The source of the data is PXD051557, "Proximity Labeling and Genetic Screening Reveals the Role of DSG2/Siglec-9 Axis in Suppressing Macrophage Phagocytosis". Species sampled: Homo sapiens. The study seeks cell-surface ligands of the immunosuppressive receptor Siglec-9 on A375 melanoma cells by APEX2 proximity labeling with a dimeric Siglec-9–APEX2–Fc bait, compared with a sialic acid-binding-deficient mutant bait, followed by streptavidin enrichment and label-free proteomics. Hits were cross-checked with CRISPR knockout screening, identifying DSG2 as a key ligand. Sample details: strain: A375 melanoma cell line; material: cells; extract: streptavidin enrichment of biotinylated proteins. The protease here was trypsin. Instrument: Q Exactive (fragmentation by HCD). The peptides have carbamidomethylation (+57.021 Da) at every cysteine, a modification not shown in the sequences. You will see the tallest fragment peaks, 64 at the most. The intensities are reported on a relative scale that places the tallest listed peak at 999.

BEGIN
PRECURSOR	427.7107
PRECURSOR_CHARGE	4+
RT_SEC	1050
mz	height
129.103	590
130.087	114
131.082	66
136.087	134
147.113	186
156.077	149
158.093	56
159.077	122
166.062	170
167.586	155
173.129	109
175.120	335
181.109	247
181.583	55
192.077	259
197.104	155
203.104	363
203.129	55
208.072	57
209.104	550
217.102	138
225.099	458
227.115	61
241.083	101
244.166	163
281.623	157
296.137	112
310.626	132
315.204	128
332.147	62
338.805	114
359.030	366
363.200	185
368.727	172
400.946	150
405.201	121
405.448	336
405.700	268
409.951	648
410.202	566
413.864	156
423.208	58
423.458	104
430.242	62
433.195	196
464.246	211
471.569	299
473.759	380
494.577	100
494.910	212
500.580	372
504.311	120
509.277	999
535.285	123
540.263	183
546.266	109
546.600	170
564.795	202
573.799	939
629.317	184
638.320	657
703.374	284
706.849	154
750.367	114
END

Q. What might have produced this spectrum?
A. AHSHEEASRPAATSTR
How sure: 99%
Runners-up: none

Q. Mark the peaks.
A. y1 +R (175.120), y3 +ST (363.200), y4 +T (464.246), y5 +A (535.285), y7 +PA (703.374), y8++ +R (430.242), y9++ +S (473.759), y10++ +A (509.277), y11++ +E (573.799), y12++ +E (638.320), y13++ +H (706.849), y13+++ (471.569), y14++ +S (750.367), y14+++ (500.580), y15+++ +H (546.266), y15++++ (409.951), b2 +AH (209.104), b3 +S (296.137), b4 +H (433.195), b4++ (217.102), b5++ +E (281.623), y1-NH3 (158.093), y11-H2O++ (564.795), y12-H2O++ (629.317), a2 (181.109), a4 (405.201), precursor-H2O++++ (423.208), precursor-NH3++++ (423.458), int. AS-CO (131.082), int. AS (159.077), int. HS-CO (197.104), int. HS (225.099), y15++++ M+1 (410.202), y15+++ M+1 (546.600)